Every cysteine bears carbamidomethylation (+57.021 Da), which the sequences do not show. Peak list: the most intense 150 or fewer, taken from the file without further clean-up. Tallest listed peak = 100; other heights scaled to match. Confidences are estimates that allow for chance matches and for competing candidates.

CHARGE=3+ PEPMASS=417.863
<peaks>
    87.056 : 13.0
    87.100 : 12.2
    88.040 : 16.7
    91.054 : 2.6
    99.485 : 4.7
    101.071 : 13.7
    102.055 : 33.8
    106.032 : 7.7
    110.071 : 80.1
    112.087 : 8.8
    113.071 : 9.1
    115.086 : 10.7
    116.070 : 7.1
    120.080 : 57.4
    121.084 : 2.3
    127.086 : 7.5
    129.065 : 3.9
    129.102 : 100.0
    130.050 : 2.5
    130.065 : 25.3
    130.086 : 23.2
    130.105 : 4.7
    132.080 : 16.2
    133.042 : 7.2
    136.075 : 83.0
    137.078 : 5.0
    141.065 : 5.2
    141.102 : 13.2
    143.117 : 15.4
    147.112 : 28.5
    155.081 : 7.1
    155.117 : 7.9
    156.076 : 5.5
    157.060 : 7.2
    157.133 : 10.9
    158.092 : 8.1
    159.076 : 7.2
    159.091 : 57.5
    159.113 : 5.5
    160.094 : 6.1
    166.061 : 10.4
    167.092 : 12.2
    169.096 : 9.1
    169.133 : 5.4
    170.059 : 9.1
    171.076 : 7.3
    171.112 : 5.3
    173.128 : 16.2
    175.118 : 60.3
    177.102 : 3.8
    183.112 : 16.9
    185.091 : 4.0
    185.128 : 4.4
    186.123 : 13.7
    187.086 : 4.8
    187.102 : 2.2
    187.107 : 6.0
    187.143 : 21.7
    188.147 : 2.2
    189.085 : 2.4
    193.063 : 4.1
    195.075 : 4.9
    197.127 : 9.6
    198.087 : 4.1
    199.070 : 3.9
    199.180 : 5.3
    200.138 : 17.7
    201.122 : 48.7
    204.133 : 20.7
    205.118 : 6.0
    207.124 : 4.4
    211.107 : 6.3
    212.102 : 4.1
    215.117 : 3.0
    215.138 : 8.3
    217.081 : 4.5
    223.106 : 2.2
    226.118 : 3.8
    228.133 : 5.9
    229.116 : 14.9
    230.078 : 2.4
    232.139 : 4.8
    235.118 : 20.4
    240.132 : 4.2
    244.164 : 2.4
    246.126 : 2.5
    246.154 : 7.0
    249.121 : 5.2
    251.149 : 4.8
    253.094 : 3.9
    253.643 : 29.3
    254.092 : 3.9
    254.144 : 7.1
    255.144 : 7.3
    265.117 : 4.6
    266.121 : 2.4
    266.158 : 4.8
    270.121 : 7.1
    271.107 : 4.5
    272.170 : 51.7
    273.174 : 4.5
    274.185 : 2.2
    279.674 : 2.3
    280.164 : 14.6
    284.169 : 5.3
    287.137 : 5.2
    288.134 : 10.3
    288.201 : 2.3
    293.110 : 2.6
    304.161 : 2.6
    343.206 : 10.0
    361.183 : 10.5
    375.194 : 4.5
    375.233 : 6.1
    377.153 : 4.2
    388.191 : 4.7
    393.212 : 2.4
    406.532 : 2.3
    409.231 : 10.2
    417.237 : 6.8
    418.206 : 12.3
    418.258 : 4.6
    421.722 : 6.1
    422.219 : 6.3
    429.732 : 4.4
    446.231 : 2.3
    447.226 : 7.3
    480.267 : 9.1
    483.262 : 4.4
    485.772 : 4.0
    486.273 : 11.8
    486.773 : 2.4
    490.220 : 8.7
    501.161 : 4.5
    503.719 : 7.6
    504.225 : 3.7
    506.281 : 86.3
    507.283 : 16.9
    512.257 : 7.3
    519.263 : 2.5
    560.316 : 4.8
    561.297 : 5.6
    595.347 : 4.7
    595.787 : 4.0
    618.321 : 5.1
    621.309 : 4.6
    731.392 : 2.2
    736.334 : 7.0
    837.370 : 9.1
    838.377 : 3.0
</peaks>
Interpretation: VEWTDDPHPR
How sure: 0.99
Lower-ranked matches: none found
Intensity explained: 34%
Backbone bonds with an ion: 7 of 9
Termini: one end was not made by the enzyme
Order not shown by the fragments: V1-E2, W3-T4
Identified fragments: 88.040 is imm. D | 102.055 is imm. E | 110.071 is imm. H | 112.087 is imm. R-NH3 | 158.092 is y1-NH3 | 159.091 is imm. W | 160.094 is imm. W iso1 | 175.118 is y1 | 201.122 is a2 | 205.118 is y3(2+) | 211.107 is b2-H2O | 229.116 is b2 | 253.643 is y4(2+) | 254.144 is y4(2+) iso1 | 255.144 is y2-NH3 | 272.170 is y2 | 273.174 is y2 iso1 | 409.231 is y3 | 503.719 is y8-NH3(2+) | 504.225 is y8-NH3(2+) iso1 | 506.281 is y4 | 507.283 is y4 iso1 | 621.309 is y5 | 736.334 is y6

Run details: The sample was prepared from Phaeodactylum tricornutum. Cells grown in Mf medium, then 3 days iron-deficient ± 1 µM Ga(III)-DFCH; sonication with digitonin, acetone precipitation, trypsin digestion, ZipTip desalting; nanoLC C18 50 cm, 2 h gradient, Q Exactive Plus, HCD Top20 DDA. Sample conditions: material: cells. Cleavage enzyme: trypsin. The spectra were recorded on Q Exactive Plus.